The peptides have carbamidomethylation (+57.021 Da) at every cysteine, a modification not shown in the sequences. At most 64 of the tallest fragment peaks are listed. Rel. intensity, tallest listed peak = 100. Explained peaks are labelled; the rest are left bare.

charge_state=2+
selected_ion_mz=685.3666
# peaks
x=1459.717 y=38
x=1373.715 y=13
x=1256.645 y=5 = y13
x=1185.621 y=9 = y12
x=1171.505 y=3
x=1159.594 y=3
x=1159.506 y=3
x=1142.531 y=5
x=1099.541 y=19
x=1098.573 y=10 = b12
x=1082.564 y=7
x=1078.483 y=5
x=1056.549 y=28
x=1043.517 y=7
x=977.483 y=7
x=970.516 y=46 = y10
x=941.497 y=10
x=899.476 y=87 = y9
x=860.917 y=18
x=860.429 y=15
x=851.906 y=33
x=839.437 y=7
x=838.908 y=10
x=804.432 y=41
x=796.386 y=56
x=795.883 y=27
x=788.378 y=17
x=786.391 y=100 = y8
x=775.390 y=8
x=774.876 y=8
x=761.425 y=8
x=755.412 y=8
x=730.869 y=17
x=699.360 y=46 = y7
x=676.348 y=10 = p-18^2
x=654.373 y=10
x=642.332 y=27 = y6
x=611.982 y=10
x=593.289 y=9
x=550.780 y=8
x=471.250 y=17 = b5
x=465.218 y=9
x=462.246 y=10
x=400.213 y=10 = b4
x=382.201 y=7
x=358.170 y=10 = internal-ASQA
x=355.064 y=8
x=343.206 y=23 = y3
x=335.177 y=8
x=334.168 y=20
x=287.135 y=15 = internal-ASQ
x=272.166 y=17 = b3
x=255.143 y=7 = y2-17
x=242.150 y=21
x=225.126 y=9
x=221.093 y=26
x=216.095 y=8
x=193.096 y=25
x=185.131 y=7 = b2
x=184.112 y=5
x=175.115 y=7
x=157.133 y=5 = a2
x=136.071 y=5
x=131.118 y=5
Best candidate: LASQALSGPMAAPR (confidence 0.99)
Mods: none
Calculated mass: 1368.7184 Da
Error: +0.2 ppm
Bonds covered: 10 of 13
Observed mass: 1368.719 Da
Order taken from the database: P9-A11, P13-R14

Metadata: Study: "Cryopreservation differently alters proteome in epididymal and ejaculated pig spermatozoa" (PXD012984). Origin (species): Sus scrofa domesticus. Sample conditions: material: spermatozoa. Protease for the digest: trypsin. Instrument = TripleTOF 5600.